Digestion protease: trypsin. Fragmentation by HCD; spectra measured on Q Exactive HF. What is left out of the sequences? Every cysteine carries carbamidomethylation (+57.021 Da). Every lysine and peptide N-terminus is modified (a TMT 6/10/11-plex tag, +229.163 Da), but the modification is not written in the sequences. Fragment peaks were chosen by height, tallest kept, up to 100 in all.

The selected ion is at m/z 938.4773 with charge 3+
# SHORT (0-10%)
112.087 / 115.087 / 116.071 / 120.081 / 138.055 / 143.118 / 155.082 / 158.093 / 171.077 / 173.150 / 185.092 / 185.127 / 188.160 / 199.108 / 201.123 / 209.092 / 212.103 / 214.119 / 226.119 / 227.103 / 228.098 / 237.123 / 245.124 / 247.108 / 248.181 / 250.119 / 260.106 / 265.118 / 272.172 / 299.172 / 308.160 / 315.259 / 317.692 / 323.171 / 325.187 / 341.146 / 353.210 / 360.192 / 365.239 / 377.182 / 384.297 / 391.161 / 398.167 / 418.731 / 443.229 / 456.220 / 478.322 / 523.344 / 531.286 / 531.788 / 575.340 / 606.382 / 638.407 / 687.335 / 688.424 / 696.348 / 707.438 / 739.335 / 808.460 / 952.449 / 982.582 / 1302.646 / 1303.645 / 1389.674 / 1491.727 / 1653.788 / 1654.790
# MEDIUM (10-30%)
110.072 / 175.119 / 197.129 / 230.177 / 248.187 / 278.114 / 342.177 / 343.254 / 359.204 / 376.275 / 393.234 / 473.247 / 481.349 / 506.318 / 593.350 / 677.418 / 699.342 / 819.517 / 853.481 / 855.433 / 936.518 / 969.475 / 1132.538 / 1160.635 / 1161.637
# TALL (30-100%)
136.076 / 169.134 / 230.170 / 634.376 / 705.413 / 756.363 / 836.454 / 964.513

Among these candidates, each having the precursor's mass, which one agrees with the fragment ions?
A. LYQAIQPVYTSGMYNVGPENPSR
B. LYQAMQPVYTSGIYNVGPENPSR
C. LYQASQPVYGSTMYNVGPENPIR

B
The counts of b and y ions that match are 13 for A, 18 for B and 5 for C.

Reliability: 0.99
What each peak is: 112.087 R-NH3 immonium, 136.076 Y immonium, 155.082 internal-GP, 158.093 y1-NH3, 169.134 internal-PV-CO, 175.119 y1, 185.092 internal-PS, 197.129 internal-PV, 199.108 internal-PE-CO, 209.092 internal-PE-H2O, 212.103 internal-NP, 214.119 internal-NV, 226.119 internal-QP, 227.103 internal-PE, 230.170 tag ion, 237.123 internal-YT-CO, 245.124 y2-NH3, 247.108 internal-YT-H2O, 250.119 internal-YN-CO, 260.106 internal-MQ, 265.118 internal-YT, 278.114 internal-YN, 315.259 a1, 325.187 internal-QPV, 341.146 internal-PEN, 342.177 y3-NH3, 343.254 b1, 359.204 y3, 360.192 internal-PVY, 377.182 internal-YNV, 398.167 internal-GPEN, 456.220 y4-NH3, 473.247 y4, 478.322 a2, 506.318 b2, 606.382 a3, 634.376 b3, 677.418 a4, 699.342 y6, 705.413 b4, 739.335 y7-NH3, 756.363 y7, 808.460 a5, 836.454 b5, 855.433 y8, 936.518 a6, 952.449 y9-NH3, 964.513 b6, 969.475 y9, 1132.538 y10, 1160.635 b8, 1161.637 b8 13C, 1302.646 y12, 1303.645 y12 13C, 1389.674 y13, 1653.788 y15, 1654.790 y15 13C